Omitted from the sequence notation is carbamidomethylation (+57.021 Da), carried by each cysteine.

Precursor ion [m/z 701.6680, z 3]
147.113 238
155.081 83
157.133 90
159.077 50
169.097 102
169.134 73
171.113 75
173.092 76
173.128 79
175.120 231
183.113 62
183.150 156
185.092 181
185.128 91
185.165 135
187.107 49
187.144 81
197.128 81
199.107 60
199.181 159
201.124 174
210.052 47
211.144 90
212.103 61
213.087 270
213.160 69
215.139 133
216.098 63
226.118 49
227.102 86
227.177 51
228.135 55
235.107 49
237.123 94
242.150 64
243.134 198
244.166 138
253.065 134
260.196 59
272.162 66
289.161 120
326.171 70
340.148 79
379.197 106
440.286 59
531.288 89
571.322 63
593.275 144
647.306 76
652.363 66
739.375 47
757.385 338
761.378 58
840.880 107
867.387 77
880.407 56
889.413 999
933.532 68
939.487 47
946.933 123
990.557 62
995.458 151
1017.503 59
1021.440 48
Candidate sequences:
* IPDPCNIGLNETPEIENR plus a sodium ion in place of a proton (+21.982 Da), site not determined (probable)
Protein's organism: Caenorhabditis elegans | Measured neutral mass: 2101.982 Da
Assignments: y1 at 175.120; y2 at 289.161; y4 at 531.288; y6 at 757.385; y6^2 at 379.197; y11^2 at 647.306; y14^2 at 840.880; y15^2 at 889.413; y15^3 at 593.275; y16^2 at 946.933; y17^2 at 995.458; b2 at 211.144; b3 at 326.171; b8 at 867.387; y6-18 at 739.375; y15-18^2 at 880.407; a2 at 183.150

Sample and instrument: Organisms in this study: Caenorhabditis elegans and Homo sapiens. Proteins were digested with trypsin. Recorded with HCD fragmentation (instrument: Q Exactive HF).